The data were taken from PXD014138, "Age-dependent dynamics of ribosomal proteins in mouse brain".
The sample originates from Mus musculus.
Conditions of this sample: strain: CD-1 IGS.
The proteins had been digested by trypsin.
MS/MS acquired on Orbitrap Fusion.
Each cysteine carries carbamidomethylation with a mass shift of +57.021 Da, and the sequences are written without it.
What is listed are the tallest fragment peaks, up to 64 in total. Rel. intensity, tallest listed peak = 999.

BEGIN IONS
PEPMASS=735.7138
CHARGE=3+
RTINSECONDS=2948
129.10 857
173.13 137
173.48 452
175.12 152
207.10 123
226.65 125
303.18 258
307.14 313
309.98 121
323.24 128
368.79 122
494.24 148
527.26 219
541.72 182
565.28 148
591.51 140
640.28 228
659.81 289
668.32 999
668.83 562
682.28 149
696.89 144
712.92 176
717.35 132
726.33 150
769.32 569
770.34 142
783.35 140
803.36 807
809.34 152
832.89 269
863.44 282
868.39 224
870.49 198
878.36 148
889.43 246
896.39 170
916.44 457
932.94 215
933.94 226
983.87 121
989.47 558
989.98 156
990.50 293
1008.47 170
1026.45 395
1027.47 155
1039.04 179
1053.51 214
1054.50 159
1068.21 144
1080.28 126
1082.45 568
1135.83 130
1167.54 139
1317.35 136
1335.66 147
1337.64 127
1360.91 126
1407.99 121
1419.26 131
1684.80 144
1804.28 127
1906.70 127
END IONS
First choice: KVLSLVDDPANHIENQEQR (high, 99%)
Molecular formula: C93H153N29O33 | Mass error: +0.5 ppm | Matched intensity: 37% | Cleavages seen: 13 of 18 | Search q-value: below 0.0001 | Protein match: Large ribosomal subunit protein mL37 (Mrpl37, Q921S7) | Position in protein: 135-153
Annotated peaks:
m/z 668.32: y11^2
m/z 803.36: y6
m/z 989.47: y17^2
m/z 916.44: y7
m/z 659.81: y11-17^2
m/z 832.89: y14^2
m/z 303.18: y2
m/z 889.43: y15^2
m/z 527.26: y8^2
m/z 932.94: y16^2
m/z 1053.51: y8
m/z 870.49: b8
m/z 1039.04: y18^2
m/z 175.12: y1
m/z 494.24: int NHIE
m/z 1335.66: y11
m/z 783.35: y13^2
m/z 1167.54: y9
m/z 323.24: b3-18